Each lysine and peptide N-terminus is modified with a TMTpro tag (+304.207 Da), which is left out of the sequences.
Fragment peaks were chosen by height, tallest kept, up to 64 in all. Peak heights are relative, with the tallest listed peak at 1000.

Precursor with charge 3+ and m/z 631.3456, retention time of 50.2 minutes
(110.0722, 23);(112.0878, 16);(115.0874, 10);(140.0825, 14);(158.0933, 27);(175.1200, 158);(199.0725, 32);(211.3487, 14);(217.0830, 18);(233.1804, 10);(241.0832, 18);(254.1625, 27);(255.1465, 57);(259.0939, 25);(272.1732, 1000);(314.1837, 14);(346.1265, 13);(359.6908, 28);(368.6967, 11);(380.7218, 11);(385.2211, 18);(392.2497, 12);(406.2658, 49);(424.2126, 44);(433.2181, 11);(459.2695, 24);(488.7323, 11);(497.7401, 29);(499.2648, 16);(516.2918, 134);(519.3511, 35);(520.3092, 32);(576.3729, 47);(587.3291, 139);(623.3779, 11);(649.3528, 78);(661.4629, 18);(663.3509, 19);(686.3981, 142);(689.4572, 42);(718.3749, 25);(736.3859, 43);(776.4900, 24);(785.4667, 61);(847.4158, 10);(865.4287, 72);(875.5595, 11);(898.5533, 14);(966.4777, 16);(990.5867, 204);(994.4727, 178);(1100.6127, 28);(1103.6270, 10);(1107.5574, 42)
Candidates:
1) SQESEELVVAGGGGLR: secure, 99%
Formula: C73[13C]7H135N21[15N]2O29; Theoretical neutral mass: 1890.9972 Da; Intensity explained: 40%; Bonds covered: 12 of 15; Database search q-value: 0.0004; Protein match: Protein piccolo (Pclo, Q9QYX7); Position in protein: 1585-1600; Species: Mus musculus
Fragment annotation: [(994.4727, "b6"), (175.1200, "y1"), (686.3981, "y8"), (587.3291, "y7"), (516.2918, "y6"), (649.3528, "b3"), (865.4287, "b5"), (785.4667, "y9"), (736.3859, "b4"), (1107.5574, "b7"), (520.3092, "b2"), (158.0933, "y1-NH3"), (718.3749, "b4-H2O"), (459.2695, "y5"), (385.2211, "y4-NH3"), (499.2648, "y6-NH3"), (112.0878, "imm R-NH3"), (966.4777, "a6"), (898.5533, "y10"), (346.1265, "internal-ESE"), (392.2497, "b1"), (847.4158, "b5-H2O")]

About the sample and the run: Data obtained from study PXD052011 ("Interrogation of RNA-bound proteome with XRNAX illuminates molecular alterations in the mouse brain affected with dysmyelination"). organism=Mus musculus. Protein digestion was performed with trypsin. Fragmentation was carried out by HCD, with Q Exactive HF-X as the instrument.